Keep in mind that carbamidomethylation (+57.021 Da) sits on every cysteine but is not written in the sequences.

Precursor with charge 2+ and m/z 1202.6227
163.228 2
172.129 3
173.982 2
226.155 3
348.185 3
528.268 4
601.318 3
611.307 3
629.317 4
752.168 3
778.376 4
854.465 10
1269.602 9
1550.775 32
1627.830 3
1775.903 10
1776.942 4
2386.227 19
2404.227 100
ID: LPTTDTPKPAIGSSIFNTSQNSK (strong)
Modified residues: none | Monoisotopic mass: 2403.2282 Da | Share of listed intensity explained: 82% | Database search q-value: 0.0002 | Observed mass: 2403.231 Da
What each peak is: 348.185 is y3+, 528.268 is b5+, 601.318 is a6+, 611.307 is b6-H2O+, 629.317 is b6+, 778.376 is y7+, 854.465 is b8+, 1269.602 is y12+, 1550.775 is y15+, 1775.903 is y17+, 2404.227 is parent+

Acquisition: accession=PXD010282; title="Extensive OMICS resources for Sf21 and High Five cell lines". Species listed for the study: Spodoptera frugiperda and Trichoplusia ni. Recorded for this sample: strain: High Five; material: cells; extract: tryptic peptides, high pH reversed-phase prefractionated; method: MaxQuant Andromeda peak list, HCD FTMS. Enzyme: trypsin. Fragment peaks have been charge-reduced to 1+ wherever their charge could be determined.